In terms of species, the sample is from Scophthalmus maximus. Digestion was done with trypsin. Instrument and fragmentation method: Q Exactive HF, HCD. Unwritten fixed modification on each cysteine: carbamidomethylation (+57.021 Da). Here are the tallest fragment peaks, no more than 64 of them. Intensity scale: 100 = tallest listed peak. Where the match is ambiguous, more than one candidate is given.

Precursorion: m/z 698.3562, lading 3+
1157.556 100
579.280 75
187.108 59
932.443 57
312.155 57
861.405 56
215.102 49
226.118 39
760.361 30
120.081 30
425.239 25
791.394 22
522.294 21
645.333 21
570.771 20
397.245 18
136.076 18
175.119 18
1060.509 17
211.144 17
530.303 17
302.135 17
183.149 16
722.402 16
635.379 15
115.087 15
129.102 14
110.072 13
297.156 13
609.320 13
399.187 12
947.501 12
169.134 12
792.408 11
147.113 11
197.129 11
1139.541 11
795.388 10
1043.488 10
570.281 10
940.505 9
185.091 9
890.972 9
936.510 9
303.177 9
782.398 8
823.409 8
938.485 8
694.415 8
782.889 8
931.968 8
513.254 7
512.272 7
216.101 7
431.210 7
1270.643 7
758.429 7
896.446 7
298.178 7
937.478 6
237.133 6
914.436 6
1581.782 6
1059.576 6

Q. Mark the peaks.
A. y1 +R 175.12; y2 +Q 303.18; y4 +QV 530.30; y5 +D 645.33; y6 +D 760.36; y7 +T 861.41; y7 2+ 431.21; y8 +A 932.44; y9 +Q 1060.51; y10 +P 1157.56; y10 2+ 579.28; y11 +I 1270.64; y14 +PVD 1581.78; y14 2+ 791.39; b2 +DV 215.10; b3 +S 302.14; b4 +P 399.19; b5 +L 512.27; b6 +P 609.32; b8 +VD 823.41; b9 +I 936.51; y8-H2O 914.44; y9-NH3 1043.49; y10-H2O 1139.54; y10-H2O 2+ 570.28; y10-NH3 2+ 570.77; y14-H2O 2+ 782.40; y14-NH3 2+ 782.89; a2 187.11; internal PV-CO 169.13; internal PL-CO 183.15; internal SP 185.09; internal PV 197.13; internal PL 211.14; internal PQ 226.12; internal PQA 297.16; internal SPL 298.18; internal PVD 312.16; internal VSPL 397.25; internal LPVD 425.24; internal PLPVD 522.29; internal PLPVDI 635.38

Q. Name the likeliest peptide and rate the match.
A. DVSPLPVDIPQATDDQVQR (confident, 99%)

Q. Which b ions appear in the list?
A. b2, b3, b4, b5, b6, b8 and b9.

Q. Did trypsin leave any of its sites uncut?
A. No missed sites.

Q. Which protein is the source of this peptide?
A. 2-hydroxyacyl-CoA lyase 2 (F2P81_017538, A0A6A4SC78), residues 254 to 272 (not unique: other genes encoding it, 2).

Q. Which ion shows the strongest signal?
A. mz=1157.556; ion=y10; description=the last 10 residues (PQATDDQVQR), charge 1+